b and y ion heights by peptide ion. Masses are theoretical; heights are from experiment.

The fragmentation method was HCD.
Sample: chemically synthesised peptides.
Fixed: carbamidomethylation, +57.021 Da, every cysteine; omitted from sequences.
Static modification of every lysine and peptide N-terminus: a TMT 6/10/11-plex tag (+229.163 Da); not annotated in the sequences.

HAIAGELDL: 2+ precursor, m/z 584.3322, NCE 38
132.1019 16 y1
247.1288 29 y2
311.6974 21 b4(2+)
340.2081 33 b5(2+)
360.2129 2 y3
367.2291 42 b1
404.7294 26 b6(2+)
438.2662 100 b2
461.2714 1 b7(2+)
518.7849 3 b8(2+)
551.3503 74 b3
622.3874 40 b4
679.4089 46 b5
808.4515 88 b6
921.5355 6 b7
1036.5625 8 b8

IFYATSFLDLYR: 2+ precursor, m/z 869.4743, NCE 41
175.1190 86 y1
338.1823 14 y2
343.2543 67 b1
451.2664 100 y3
490.3227 54 b2
566.2933 8 y4
653.3860 24 b3
679.3774 8 y5
724.4232 30 b4
825.4708 18 b5
912.5028 18 b6
1085.5626 9 y9
1248.6259 13 y10
1287.6823 10 b9
1395.6943 9 y11

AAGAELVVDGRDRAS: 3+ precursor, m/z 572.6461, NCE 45
106.0499 3 y1
177.0870 1 y2
301.2073 16 b1
331.1725 65 y6(2+)
333.1881 22 y3
372.2444 10 b2
388.6859 3 y7(2+)
429.2659 23 b3
438.2201 2 y8(2+)
448.2150 10 y4
487.7543 2 y9(2+)
500.3030 42 b4
544.2964 6 y10(2+)
629.3456 100 b5
661.3376 7 y6
672.8469 2 y13(2+)
692.3751 3 b12(2+)
708.3655 3 y14(2+)
742.4297 31 b6
776.3646 1 y7
841.4981 5 b7
1055.5934 2 b9